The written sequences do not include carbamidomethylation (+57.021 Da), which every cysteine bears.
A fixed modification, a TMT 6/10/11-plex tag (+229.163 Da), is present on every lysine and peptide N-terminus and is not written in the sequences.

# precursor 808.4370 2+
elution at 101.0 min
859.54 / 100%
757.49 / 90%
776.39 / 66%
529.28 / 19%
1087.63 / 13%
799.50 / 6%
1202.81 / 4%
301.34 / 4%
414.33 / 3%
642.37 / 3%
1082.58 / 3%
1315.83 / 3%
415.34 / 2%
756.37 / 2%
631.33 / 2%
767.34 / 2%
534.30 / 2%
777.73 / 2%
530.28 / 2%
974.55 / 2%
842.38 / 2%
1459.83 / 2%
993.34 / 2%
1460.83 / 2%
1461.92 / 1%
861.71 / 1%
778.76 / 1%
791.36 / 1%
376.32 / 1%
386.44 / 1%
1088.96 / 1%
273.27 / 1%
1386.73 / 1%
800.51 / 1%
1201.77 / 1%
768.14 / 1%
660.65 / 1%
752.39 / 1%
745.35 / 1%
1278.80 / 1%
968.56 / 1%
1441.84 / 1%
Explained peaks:
* 534.30 = y4+
* 859.54 = y7+
* 1087.63 = y9+
* 1202.81 = y10+
* 1315.83 = y11+
* 301.34 = b1+
* 414.33 = b2+
* 529.28 = b3+
* 642.37 = b4+
* 757.49 = b5+
* 968.56 = b7+
* 1082.58 = b8+
* 1278.80 = b10+
* 1441.84 = b11+
* 631.33 = y5-NH3+
* 799.50 = prec-H2O++
* 530.28 = b3+ isotope
Ranking:
- AIDLDPNNPVYR [99%]
PTMs: only the fixed ones | Backbone bonds with an ion: 9 of 11 | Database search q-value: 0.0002 | Protein match: Stress-induced-phosphoprotein 1 (PAPYR_2912, A0ABQ8UND4) | Protein's organism: Paratrimastix pyriformis | Observed mass: 1614.859 Da

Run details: Material from Paratrimastix pyriformis was analysed. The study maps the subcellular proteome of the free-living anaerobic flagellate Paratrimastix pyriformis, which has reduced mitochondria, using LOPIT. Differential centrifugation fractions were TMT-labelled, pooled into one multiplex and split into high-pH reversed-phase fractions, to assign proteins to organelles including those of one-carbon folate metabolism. Conditions of this sample: material: cells; tmt channels: differential centrifugation subcellular fractions (LOPIT). Proteolysis was carried out with trypsin. Instrument: Orbitrap Fusion, CID. Low-resolution MS/MS; allow 0.5 m/z on fragment masses.